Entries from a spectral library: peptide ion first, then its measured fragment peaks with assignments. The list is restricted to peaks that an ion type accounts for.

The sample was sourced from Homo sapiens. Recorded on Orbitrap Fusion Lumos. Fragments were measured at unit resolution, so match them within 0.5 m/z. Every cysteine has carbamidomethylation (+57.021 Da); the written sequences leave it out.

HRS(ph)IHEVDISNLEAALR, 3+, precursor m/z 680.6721
175.2 ... 35 y1
356.3 ... 25 b5++
359.2 ... 23 y3
420.7 ... 45 b6++
430.3 ... 30 y4
470.5 ... 30 b7++
528.0 ... 95 b8++
559.4 ... 34 y5
583.3 ... 44 y15+++
613.3 ... 33 b5-H3PO4
636.2 ... 31 b11-H3PO4++
648.4 ... 100 precursor-H3PO4+++
672.3 ... 46 y6
840.4 ... 26 b6
873.5 ... 55 y8
874.5 ... 32 y8 13C
Match confidence: 99%